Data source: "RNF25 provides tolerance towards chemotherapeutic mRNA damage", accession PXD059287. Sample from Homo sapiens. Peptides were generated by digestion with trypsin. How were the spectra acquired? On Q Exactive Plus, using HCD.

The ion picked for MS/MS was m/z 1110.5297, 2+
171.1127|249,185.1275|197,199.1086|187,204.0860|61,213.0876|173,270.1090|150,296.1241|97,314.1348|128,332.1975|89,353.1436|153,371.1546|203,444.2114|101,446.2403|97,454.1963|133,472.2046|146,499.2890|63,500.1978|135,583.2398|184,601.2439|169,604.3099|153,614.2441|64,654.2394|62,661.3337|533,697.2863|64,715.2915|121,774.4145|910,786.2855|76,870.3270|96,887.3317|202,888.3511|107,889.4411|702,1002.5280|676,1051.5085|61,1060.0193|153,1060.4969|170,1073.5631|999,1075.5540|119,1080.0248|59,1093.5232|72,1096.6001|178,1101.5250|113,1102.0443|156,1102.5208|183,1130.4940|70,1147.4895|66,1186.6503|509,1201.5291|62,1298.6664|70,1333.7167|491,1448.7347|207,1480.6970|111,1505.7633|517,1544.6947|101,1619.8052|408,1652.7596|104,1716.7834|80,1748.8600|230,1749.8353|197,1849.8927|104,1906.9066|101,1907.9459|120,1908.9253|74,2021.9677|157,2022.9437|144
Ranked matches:
- TPDGTENGDFLALDLGGTNFR(+10) (confidence 0.99)
Mods: a heavy SILAC label on R21; Calculated monoisotopic mass: 2219.0370 Da; Precursor error: +3.5 ppm; Share of listed intensity explained: 80%; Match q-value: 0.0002; Protein's organism: Homo sapiens; Precursor neutral mass: 2219.045 Da
Fragment annotation: 171.1127: a2; 185.1275: y1; 199.1086: b2; 213.0876: int(PD); 270.1090: int(PDG); 296.1241: b3-H2O; 314.1348: b3; 332.1975: y2; 353.1436: b4-H2O; 371.1546: b4; 444.2114: a5; 446.2403: y3; 454.1963: b5-H2O; 472.2046: b5; 500.1978: int(PDGTE); 583.2398: b6-H2O; 601.2439: b6; 604.3099: y5; 614.2441: int(PDGTEN); 661.3337: y6; 697.2863: b7-H2O; 715.2915: b7; 774.4145: y7; 887.3317: b9; 889.4411: y8; 1002.5280: y9; 1060.0193: y20++; 1073.5631: y10; 1101.5250: p-H2O++; 1147.4895: b11; 1186.6503: y11; 1333.7167: y12; 1448.7347: y13; 1505.7633: y14; 1619.8052: y15; 1748.8600: y16; 1849.8927: y17; 1906.9066: y18; 2021.9677: y19